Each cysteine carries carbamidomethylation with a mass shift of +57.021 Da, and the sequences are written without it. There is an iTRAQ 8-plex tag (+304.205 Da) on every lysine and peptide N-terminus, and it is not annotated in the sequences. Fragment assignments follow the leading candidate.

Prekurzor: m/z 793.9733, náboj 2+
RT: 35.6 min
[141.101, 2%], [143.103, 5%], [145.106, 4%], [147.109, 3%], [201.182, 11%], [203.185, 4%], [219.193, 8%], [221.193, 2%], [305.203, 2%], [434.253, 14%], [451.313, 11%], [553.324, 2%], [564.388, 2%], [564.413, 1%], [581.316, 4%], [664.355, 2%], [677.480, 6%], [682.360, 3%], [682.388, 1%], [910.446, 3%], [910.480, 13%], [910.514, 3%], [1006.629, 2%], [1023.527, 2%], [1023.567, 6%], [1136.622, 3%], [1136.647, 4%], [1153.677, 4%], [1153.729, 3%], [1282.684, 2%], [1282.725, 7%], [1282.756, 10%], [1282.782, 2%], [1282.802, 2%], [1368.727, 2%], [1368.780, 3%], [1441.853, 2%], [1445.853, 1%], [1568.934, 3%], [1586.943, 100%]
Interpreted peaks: 434.253 b1 | 451.313 y1 | 553.324 a2 | 564.413 y2 | 581.316 b2 | 664.355 b3-H2O | 677.480 y3 | 682.360 b3 | 910.480 b5 | 1006.629 y6 | 1023.567 b6 | 1136.647 b7 | 1153.729 y7 | 1586.943 parent
Sequence: EFTLDLLK
Reliability: high, 99%
Precursor mass error: -13.9 ppm | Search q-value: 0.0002

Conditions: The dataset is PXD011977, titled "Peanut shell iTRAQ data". The sample is from Arachis hypogaea. The sample: run type: fraction series; material: shell; extract: high-pH reversed-phase peptide fraction; itraq channels: mixed treatment conditions. The digesting enzyme was trypsin. The peptides were measured on TripleTOF 5600.